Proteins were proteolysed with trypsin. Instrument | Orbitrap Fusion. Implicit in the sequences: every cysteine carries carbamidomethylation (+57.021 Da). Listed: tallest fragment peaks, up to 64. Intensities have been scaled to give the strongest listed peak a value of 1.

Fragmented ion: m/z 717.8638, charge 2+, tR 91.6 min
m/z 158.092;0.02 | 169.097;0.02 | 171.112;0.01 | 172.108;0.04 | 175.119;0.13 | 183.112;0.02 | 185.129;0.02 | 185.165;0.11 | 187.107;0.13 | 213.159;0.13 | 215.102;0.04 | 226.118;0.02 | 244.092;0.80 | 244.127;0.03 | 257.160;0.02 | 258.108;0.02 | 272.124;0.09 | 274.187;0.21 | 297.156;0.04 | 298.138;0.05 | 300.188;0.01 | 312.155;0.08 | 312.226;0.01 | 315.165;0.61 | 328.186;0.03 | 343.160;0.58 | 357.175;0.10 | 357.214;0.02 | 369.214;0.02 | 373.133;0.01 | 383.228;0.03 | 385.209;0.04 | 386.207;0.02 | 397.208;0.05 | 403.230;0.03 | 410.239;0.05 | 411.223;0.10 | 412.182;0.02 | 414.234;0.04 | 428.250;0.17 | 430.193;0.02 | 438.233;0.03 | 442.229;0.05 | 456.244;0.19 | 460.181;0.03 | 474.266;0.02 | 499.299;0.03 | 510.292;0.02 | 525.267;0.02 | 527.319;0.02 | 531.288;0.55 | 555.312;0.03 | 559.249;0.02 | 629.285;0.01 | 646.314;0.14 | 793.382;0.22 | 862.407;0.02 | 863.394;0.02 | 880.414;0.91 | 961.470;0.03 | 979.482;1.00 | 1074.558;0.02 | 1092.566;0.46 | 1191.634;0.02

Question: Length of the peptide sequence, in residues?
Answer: 14 residues long.

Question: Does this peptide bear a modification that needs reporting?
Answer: None.

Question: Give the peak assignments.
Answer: {"158.092": "y1-NH3", "169.097": "int(VS-H2O)", "175.119": "y1", "185.165": "int(VI-CO)", "187.107": "int(VS)", "213.159": "int(VI)", "215.102": "int(DV)", "244.092": "b3", "257.160": "y2-NH3", "258.108": "int(GAE)", "272.124": "int(GDV)", "274.187": "y2", "300.188": "int(IVS)", "312.226": "int(VIV)", "315.165": "a4", "328.186": "int(DVI)", "343.160": "b4", "357.175": "int(GAEV)", "373.133": "int(DGAE)", "385.209": "int(GDVI)", "386.207": "y3-NH3", "403.230": "y3", "428.250": "a5", "438.233": "b5-H2O", "456.244": "b5", "474.266": "y4", "527.319": "a6", "531.288": "y5", "555.312": "b6", "629.285": "y6-NH3", "646.314": "y6", "793.382": "y7", "862.407": "y8-H2O", "863.394": "y8-NH3", "880.414": "y8", "979.482": "y9", "1074.558": "y10-H2O", "1092.566": "y10", "1191.634": "y11"}

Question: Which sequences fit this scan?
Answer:
#1 AGDVIVSFDGAEVR	0.99

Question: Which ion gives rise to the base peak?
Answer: That's y9 at m/z 979.482, in other words the last 9 residues (VSFDGAEVR), charge 1+.

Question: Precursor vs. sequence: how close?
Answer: Expected m/z 717.8648; deviation -1.4 ppm.

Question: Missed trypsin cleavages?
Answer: None present.